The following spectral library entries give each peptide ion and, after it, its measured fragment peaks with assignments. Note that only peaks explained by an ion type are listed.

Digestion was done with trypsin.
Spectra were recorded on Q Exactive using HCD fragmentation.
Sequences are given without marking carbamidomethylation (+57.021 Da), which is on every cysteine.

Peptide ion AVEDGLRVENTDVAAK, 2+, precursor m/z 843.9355
129.102 32 y1-H2O
130.086 22 y1-NH3
143.118 29 a2
147.113 41 y1
171.113 25 b2
200.139 10 y2-H2O
201.123 4 y2-NH3
216.098 3 internal-NT
217.082 2 internal-TD
218.150 56 y2
242.150 2 internal-VAA
286.139 2 internal-DGL
289.187 48 y3
300.155 4 b3
331.124 4 internal-NTD
388.255 33 y4
415.181 3 b4
503.283 4 y5
542.275 3 b10²⁺
592.799 3 b11²⁺
636.848 31 y12²⁺
641.307 5 b12-H2O²⁺
641.804 6 b12-NH3²⁺
650.312 23 b12²⁺
685.849 4 y13-NH3²⁺
694.361 6 y13²⁺
699.847 4 b13²⁺
718.372 4 y7
741.388 8 b7
758.883 4 y14²⁺
834.932 4 p-H2O²⁺
835.429 8 p-NH3²⁺
840.456 4 b8
847.415 3 y8
946.483 4 y9
969.499 11 b9
1055.549 5 a10
1083.542 6 b10
1085.560 2 y10-NH3
1184.589 3 b11
1281.610 3 b12-H2O
1282.597 5 b12-NH3
1299.617 100 b12
1370.684 4 y13-NH3
1398.686 21 b13
1441.728 14 a14
1469.723 27 b14
1512.763 12 a15
1540.759 20 b15
Confidence in the match: 0.99

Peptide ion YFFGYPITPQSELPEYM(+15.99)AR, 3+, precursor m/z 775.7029
175.119 9 y1
283.144 43 a2
294.181 12 internal-PIT-H2O
295.141 17 internal-PQS-H2O
311.138 20 b2
312.191 26 internal-PIT
313.150 12 internal-PQS
352.165 8 internal-FFG
359.679 8 y6-CH4SO²⁺
368.160 14 internal-FGY
391.678 34 y6²⁺
442.192 17 internal-PQSE
487.234 10 a4
492.256 17 y4-CH4SO
515.227 13 b4
555.277 9 internal-PQSEL
556.252 14 y4
621.298 10 y5-CH4SO
650.296 17 a5
678.291 12 b5
685.296 11 y5
718.351 100 y6-CH4SO
782.349 98 y6
831.435 13 y7-CH4SO
1047.510 17 y9-CH4SO
1111.507 19 y9
1272.622 14 y11-CH4SO
1336.618 12 y11
Confidence in the match: 0.99

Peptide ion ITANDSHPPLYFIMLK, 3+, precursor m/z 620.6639
129.102 46 y1-H2O
130.086 29 y1-NH3
136.076 40 immonium Y
147.113 42 y1
183.149 9 internal-PL-CO
187.144 62 a2
197.128 25 b2-H2O
211.144 9 internal-PL
215.139 35 b2
225.098 13 internal-SH
260.197 34 y2
268.165 9 b3-H2O
308.197 10 internal-PPL
391.236 26 y3
471.261 12 internal-PPLY
504.321 9 y4
561.325 21 y9²⁺
618.328 15 internal-PPLYF
651.389 11 y5
731.414 19 internal-PPLYFI
787.908 9 y13²⁺
823.422 16 y14²⁺
873.946 17 y15²⁺
1024.589 17 y8
1121.642 100 y9
1356.658 12 b12
Confidence in the match: 0.99

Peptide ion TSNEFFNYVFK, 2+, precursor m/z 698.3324
102.055 21 immonium E
120.081 100 immonium F
129.102 50 y1-H2O
130.086 27 y1-NH3
136.076 66 immonium Y
147.113 45 y1
161.092 31 a2
189.087 20 b2
294.181 29 y2
393.249 14 y3
425.181 13 internal-FNY
817.426 22 y6
964.497 17 y7
Confidence in the match: 0.99

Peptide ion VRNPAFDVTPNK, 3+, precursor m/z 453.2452
120.081 93 b2-NH3²⁺
129.102 29 y1-H2O
130.086 6 y1-NH3
141.102 6 internal-PA-CO
147.113 11 y1
169.097 5 internal-PA
187.107 10 internal-DV-CO
201.123 7 internal-VT
212.103 18 internal-NP
215.102 4 internal-DV
234.140 9 b4²⁺
235.108 5 internal-FD-CO
239.150 9 b2-NH3
244.128 6 y2-NH3
256.176 8 b2
261.155 14 y2
263.102 10 internal-FD
340.196 4 y3-H2O
341.181 8 y3-NH3
342.224 5 a3
353.193 4 b3-NH3
358.208 76 y3
370.219 100 b3
441.245 4 y4-H2O
459.255 21 y4
510.314 20 a5
538.309 38 b5
558.324 11 y5
657.380 4 a6
673.349 17 y6
685.375 5 b6
800.402 15 b7
820.419 16 y7
Confidence in the match: 0.99

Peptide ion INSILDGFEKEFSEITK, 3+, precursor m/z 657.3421
147.113 48 y1
173.128 74 internal-SI-CO
174.087 13 internal-NS-CO
183.113 60 internal-SI-H2O
200.139 26 a2
201.123 60 internal-SI
202.082 35 internal-NS
211.107 45 b2-NH3
215.139 16 internal-IT
228.134 78 b2
229.118 16 internal-LD
230.150 23 y2-H2O
243.134 11 internal-EI
248.160 100 y2
286.139 17 internal-LDG
297.155 63 b3-H2O
298.139 21 b3-NH3
315.166 72 b3
320.124 10 internal-DGF
361.244 29 y3
405.213 12 internal-FEK
411.222 11 b4-NH3
490.286 11 y4
577.319 22 y5
715.345 45 y12²⁺
724.387 33 y6
771.887 96 y13²⁺
828.429 26 y14²⁺
835.419 11 y7-H2O
853.431 43 y7
871.945 61 y15²⁺
919.959 16 y16-H2O²⁺
920.459 29 y16-NH3²⁺
928.967 35 y16²⁺
981.524 39 y8
1110.567 32 y9
1257.638 12 y10
1314.656 37 y11
1429.683 39 y12
1542.769 28 y13
Confidence in the match: 0.99